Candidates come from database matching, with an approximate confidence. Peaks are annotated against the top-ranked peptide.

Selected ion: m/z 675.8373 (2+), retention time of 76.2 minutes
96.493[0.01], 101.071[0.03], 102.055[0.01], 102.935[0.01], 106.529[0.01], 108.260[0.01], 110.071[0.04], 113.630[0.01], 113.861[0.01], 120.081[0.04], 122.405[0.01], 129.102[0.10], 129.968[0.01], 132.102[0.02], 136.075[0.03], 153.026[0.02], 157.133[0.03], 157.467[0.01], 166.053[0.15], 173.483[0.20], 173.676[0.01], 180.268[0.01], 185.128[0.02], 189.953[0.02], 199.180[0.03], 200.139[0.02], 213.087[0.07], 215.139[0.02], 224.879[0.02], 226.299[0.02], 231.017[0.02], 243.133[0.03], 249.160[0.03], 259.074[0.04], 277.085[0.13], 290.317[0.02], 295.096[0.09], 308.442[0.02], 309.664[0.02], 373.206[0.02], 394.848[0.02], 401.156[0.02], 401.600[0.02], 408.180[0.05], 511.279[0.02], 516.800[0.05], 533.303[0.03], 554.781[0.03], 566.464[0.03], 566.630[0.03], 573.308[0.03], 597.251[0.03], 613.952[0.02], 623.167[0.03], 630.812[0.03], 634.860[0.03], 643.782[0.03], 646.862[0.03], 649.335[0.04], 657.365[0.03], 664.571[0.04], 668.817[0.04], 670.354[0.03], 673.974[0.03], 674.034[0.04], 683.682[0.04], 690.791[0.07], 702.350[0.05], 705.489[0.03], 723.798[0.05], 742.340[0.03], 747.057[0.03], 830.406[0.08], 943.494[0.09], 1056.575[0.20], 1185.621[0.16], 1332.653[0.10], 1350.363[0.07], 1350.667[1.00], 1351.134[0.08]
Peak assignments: 166.053 -> y1; 295.096 -> y2; 408.180 -> y3; 185.128 -> b2; 573.308 -> b5; 702.350 -> b6; 830.406 -> b7; 943.494 -> b8; 1056.575 -> b9; 1185.621 -> b10; 277.085 -> y2-H2O; 157.133 -> a2; 1350.667 -> parent; 101.071 -> immonium Q; 102.055 -> immonium E
Top candidate: ALKEMEQLLEM(ox)
ID confidence: 99%
Mods: oxidation on M11
Elemental formula: C57H99N13O20S2
Theoretical neutral mass: 1349.6571 Da
Backbone bonds with an ion: 7 of 10
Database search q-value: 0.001
Source protein: Small kinetochore-associated protein (KNSTRN, Q9Y448)
Protein positions: 306-316
Precursor neutral mass: 1349.660 Da

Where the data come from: Sample species: Homo sapiens. The sample: run type: fraction series; strain: SK-N-MC expressing HLA-A*02:01; material: cells; health: Ewing sarcoma; treatment: untreated; extract: HLA class I peptides (bb7.2 immunoprecipitation); fraction: 7. Which protease was used? None; the peptides were measured undigested. Data acquired on Orbitrap Fusion.